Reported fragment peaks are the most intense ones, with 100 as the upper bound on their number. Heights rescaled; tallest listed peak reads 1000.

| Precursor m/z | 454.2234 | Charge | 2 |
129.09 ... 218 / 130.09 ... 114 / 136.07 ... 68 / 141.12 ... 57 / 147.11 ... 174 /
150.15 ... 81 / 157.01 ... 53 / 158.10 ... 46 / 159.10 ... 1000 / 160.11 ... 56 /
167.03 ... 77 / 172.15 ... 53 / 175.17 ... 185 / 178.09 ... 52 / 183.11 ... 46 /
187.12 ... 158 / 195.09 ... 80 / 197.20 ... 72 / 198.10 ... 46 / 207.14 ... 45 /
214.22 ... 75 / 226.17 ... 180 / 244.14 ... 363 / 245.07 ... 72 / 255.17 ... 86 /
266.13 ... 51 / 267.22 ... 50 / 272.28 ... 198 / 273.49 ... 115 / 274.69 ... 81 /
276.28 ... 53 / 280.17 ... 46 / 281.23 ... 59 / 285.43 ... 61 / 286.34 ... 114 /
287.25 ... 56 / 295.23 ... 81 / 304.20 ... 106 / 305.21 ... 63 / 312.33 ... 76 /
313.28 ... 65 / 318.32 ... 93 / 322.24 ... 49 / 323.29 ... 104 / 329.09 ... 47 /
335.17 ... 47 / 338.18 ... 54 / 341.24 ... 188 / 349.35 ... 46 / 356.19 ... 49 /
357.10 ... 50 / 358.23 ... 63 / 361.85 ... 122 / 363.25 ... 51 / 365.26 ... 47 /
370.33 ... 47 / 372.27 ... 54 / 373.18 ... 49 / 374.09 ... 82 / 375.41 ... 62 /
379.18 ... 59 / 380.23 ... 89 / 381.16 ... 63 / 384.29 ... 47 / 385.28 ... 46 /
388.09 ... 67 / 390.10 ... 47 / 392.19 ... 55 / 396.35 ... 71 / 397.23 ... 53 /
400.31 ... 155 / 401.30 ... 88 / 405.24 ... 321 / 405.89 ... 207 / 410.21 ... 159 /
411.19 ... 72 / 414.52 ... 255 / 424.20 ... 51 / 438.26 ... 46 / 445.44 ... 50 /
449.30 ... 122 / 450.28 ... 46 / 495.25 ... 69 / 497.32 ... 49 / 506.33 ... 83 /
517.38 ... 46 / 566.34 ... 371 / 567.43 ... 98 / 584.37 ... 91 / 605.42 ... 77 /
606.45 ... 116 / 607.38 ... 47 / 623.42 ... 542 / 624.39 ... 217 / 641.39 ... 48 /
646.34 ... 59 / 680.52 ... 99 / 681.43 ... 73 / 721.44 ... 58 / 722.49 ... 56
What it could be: {"SVGRPS(ph)PK": "98%"}
Mods: phosphorylation on S6
Elemental formula: C35H63N12O14P
Bond coverage: 4 of 7
Protein match: USP6 N-terminal-like protein (Usp6nl, Q80XC3)
Residues whose order the peaks leave open: S1-V2, G3-R4, S6-P7
Annotation:
- y1-H2O, 129.09
- y1, 147.11
- a2, 159.10
- b2, 187.12
- b3-H2O or y2-H2O, 226.17
- y2 or b3, 244.14
- b4, 400.31
- p-H3PO4++, 405.24
- y4-H3PO4, 410.21
- b5, 497.32
- y5-H3PO4 or b6-H3PO4, 566.34
- y6-H3PO4, 623.42
- y6-H3PO4 13C, 624.39
- y6, 721.44

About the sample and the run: Sample: Mus musculus. Measured on Orbitrap Fusion Lumos. Fragment masses are of low resolution, good to about 0.5 m/z.